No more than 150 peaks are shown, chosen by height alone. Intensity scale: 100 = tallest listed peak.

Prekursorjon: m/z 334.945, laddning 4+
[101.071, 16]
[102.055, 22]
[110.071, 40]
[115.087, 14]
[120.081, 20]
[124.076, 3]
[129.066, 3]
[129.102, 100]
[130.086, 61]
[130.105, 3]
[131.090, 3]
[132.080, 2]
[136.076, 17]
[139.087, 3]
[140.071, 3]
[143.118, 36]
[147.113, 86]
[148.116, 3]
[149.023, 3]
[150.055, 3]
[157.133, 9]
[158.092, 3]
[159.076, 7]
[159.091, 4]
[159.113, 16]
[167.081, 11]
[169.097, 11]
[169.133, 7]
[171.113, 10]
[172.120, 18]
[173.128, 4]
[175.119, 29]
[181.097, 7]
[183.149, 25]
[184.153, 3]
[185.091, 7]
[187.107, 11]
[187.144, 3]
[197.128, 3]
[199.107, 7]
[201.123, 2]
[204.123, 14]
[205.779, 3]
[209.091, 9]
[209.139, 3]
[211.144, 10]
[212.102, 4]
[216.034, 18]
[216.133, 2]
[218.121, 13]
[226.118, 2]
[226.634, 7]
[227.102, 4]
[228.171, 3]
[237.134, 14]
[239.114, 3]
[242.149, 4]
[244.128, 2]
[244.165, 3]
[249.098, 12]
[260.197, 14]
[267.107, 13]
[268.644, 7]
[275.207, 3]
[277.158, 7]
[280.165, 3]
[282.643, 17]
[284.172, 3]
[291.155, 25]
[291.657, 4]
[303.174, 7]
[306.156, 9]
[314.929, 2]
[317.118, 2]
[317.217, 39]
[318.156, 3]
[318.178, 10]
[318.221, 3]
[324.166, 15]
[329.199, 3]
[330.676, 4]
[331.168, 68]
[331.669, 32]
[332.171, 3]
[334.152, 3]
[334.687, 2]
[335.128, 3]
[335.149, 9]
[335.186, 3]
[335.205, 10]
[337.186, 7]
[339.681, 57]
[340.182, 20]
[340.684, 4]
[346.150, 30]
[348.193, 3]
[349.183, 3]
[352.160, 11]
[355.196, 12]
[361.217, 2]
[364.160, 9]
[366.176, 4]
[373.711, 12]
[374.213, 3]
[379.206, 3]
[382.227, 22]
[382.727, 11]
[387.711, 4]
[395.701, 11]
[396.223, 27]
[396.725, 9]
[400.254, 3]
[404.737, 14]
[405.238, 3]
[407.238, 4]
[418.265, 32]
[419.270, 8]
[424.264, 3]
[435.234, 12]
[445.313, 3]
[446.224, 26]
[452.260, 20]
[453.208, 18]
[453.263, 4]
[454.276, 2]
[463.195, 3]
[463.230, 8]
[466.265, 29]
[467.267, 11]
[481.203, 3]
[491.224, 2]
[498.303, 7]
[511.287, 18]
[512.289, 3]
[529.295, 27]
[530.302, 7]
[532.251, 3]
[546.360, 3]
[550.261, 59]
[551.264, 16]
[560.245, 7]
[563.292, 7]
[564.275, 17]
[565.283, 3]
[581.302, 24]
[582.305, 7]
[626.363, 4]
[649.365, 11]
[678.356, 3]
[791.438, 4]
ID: KSVHEPLQTGIK (99%)
Chemical formula: C59H101N17O18; Monoisotopic mass: 1335.7510 Da; Backbone bonds with an ion: 9 of 11; Observed mass: 1335.751 Da
Interpreted peaks:
- 101.071: imm Q
- 102.055: imm E
- 110.071: imm H
- 129.102: y1-H2O
- 130.086: y1-NH3
- 130.105: y1-H2O 13C
- 131.090: y1-NH3 13C
- 143.118: internal GI-CO
- 147.113: y1
- 148.116: y1 13C
- 159.076: internal TG
- 159.113: y3^2+
- 169.097: internal SV-H2O
- 171.113: internal GI
- 183.149: internal PL-CO
- 184.153: internal PL-CO 13C
- 187.107: internal SV
- 199.107: b2-NH3
- 201.123: y4-NH3^2+
- 209.091: internal EP-H2O
- 209.139: internal VH-CO
- 211.144: internal PL
- 216.133: b2
- 218.121: b4-NH3^2+
- 226.634: b4^2+
- 227.102: internal EP
- 237.134: internal VH
- 239.114: internal HE-CO
- 242.149: internal LQ
- 249.098: internal HE-H2O
- 260.197: y2
- 267.107: internal HE
- 282.643: b5-NH3^2+
- 291.155: b5^2+
- 291.657: b5^2+ 13C
- 306.156: internal SVH-H2O
- 317.217: y3
- 318.221: y3 13C
- 324.166: internal SVH
- 330.676: b6-H2O^2+
- 331.168: b6-NH3^2+
- 331.669: b6-NH3^2+ 13C
- 332.171: b6-NH3^2+ 13C2
- 339.681: b6^2+
- 340.182: b6^2+ 13C
- 340.684: b6^2+ 13C2
- 346.150: internal HEP-H2O
- 364.160: internal HEP
- 366.176: internal VHE
- 387.711: b7-NH3^2+
- 396.223: b7^2+
- 396.725: b7^2+ 13C
- 400.254: y4-H2O
- 418.265: y4
- 419.270: y4 13C
- 424.264: a4
- 435.234: b4-NH3
- 452.260: b4
- 453.208: internal SVHE
- 453.263: b4 13C
- 463.230: internal VHEP
- 529.295: y5-NH3
- 530.302: y5-NH3 13C
- 563.292: b5-H2O
- 564.275: b5-NH3
- 565.283: b5-NH3 13C
- 581.302: b5
- 582.305: b5 13C
- 678.356: b6
- 791.438: b7

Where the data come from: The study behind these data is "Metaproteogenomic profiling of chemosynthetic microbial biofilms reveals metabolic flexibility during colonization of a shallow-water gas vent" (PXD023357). Proteins were subjected to digestion with trypsin.